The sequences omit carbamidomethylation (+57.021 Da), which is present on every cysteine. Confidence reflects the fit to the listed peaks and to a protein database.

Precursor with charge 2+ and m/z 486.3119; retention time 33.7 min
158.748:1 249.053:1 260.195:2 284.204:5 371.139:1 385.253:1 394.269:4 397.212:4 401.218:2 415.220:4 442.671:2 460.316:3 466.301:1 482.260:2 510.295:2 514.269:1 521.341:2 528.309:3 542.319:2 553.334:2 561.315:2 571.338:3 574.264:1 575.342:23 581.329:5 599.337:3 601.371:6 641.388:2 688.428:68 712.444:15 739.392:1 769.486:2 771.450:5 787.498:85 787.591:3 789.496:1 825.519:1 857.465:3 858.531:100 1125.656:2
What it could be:
1. IAVLDSILK 99%
Calculated mass: 970.6063 Da; Precursor error: +3.0 ppm; Intensity explained: 78%; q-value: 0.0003; Observed mass: 970.609 Da; Order not fixed by the main ion series: none
Ions assigned:
* 260.195 = y(2)
* 460.316 = y(4)
* 575.342 = y(5)
* 688.428 = y(6)
* 787.498 = y(7)
* 858.531 = y(8)
* 599.337 = b(6)
* 825.519 = b(8)
* 769.486 = y(7)-H2O
* 581.329 = b(6)-H2O
* 415.220 = VLDS internal

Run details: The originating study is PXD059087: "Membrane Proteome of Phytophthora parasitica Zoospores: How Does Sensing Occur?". Taxon: Phytophthora nicotianae. Recorded for this sample: material: zoospore flagella membrane fraction; time: zoospore stage; medium: V8 liquid medium, then 2% water agar for 7 days, zoospores released in water; extract: membrane-enriched (Mem-PER), SDS-PAGE gel band in-gel tryptic digest. Protein cleavage by trypsin. Data acquired on timsTOF Pro.